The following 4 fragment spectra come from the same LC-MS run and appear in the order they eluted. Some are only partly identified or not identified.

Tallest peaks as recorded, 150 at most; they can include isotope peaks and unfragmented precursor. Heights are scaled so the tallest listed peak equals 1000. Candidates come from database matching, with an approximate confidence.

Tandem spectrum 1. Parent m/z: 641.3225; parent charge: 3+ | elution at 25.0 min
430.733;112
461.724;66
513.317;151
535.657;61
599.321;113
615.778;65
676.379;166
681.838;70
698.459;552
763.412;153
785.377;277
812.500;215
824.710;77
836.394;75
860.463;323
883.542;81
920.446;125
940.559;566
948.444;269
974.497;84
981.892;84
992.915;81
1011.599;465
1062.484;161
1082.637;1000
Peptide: ERVVDEGYNPSYGARPL
Match probability: 0.90
Other candidates: none
Explained peaks: 513.317: y5 | 676.379: y6 +Y | 763.412: y7 +S | 860.463: y8 +P | 430.733: y8++ | 974.497: y9 +N | 599.321: b5 | 785.377: b7 +EG | 948.444: b8 +Y | 1062.484: b9 +N | 920.446: a8

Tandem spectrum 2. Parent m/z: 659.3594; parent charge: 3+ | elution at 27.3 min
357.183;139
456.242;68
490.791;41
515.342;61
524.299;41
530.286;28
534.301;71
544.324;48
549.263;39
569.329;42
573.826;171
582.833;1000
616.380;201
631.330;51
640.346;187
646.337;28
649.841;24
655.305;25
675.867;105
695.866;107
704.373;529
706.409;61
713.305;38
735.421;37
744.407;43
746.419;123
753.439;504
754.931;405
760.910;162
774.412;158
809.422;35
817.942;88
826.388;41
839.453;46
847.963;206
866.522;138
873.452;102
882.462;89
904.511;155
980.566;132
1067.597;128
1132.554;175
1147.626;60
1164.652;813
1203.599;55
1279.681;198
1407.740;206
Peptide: VLENLGADPSNIHTQVIR
Match probability: 0.75
Other candidates: none
Explained peaks: 515.342: y4 | 616.380: y5 +T | 753.439: y6 +H | 866.522: y7 +I | 980.566: y8 +N | 490.791: y8++ | 1067.597: y9 +S | 534.301: y9++ | 1164.652: y10 +P | 582.833: y10++ | 1279.681: y11 +D | 640.346: y11++ | 675.867: y12++ +A | 1407.740: y13 +G | 704.373: y13++ | 760.910: y14++ +L | 817.942: y15++ +N | 882.462: y16++ +E | 456.242: b4 | 569.329: b5 +L | 735.421: y6-H2O | 1147.626: y10-NH3 | 573.826: y10-H2O++ | 631.330: y11-H2O++ | 695.866: y13-NH3++ | 809.422: y15-NH3++ | 873.452: y16-H2O++

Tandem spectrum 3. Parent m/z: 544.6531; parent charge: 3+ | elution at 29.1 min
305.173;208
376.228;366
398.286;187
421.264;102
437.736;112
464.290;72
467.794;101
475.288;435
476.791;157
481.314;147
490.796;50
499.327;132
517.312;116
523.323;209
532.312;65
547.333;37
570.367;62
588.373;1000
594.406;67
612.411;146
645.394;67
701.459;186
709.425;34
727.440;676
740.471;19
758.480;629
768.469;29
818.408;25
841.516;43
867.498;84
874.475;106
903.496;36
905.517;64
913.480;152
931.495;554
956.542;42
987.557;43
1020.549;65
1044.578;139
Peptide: K(+57.02)VITLDM(+15.99)GLLVAGTK
Match probability: 0.55
Other candidates: (+57.02)-KVITLDM(+15.99)GLLVAGTK, 0.20
Explained peaks, assuming the first: 475.288: y5 | 588.373: y6 +L | 701.459: y7 +L | 758.480: y8 +G | 905.517: y9 +M(+15.99) | 1020.549: y10 +D | 499.327: b4 | 612.411: b5 +L | 727.440: b6 +D | 874.475: b7 +M(+15.99) | 437.736: b7++ | 931.495: b8 +G | 1044.578: b9 +L | 570.367: y6-H2O | 740.471: y8-H2O | 841.516: y9-CH4SO | 956.542: y10-CH4SO | 481.314: b4-H2O | 594.406: b5-H2O | 709.425: b6-H2O | 867.498: b8-CH4SO | 913.480: b8-H2O | 903.496: a8 | 523.323: precursor-CH4SO+++

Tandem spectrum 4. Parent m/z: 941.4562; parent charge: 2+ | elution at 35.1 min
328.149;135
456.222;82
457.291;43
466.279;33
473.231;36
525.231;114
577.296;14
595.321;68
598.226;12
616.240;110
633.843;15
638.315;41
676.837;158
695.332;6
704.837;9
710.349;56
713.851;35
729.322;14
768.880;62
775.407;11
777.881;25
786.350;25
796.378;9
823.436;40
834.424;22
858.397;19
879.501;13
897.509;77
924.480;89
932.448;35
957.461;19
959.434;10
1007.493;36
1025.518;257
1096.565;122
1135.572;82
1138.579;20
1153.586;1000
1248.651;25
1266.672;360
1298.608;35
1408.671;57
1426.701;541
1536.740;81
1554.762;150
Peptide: (+27.99)-GELQC(+57.02)IGATTLDEYRK
Match probability: 0.45
Other candidates: (+27.99)-GELQC(+57.02)IGATTIDEYRK, 0.45
Explained peaks, assuming the first: 466.279: y3 +YRK | 595.321: y4 +E | 710.349: y5 +D | 823.436: y6 +L | 924.480: y7 +T | 1025.518: y8 +T | 1096.565: y9 +A | 1153.586: y10 +G | 577.296: y10++ | 1266.672: y11 +I | 633.843: y11++ | 1426.701: y12 +C(+57.02) | 713.851: y12++ | 1554.762: y13 +Q | 777.881: y13++ | 834.424: y14++ +L | 328.149: b3 +(+27.99)-GEL | 616.240: b5 +QC(+57.02) | 729.322: b6 +I | 786.350: b7 +G | 1135.572: y10-H2O | 1248.651: y11-H2O | 1536.740: y13-H2O | 768.880: y13-H2O++ | 598.226: b5-H2O | 932.448: precursor-H2O++

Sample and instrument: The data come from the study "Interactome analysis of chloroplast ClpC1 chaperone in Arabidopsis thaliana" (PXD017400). The sample originates from Arabidopsis thaliana. Recorded for this sample: material: rosette leaf, StrepTactin affinity eluate. For digestion, trypsin was used. MS instrument: Q Exactive.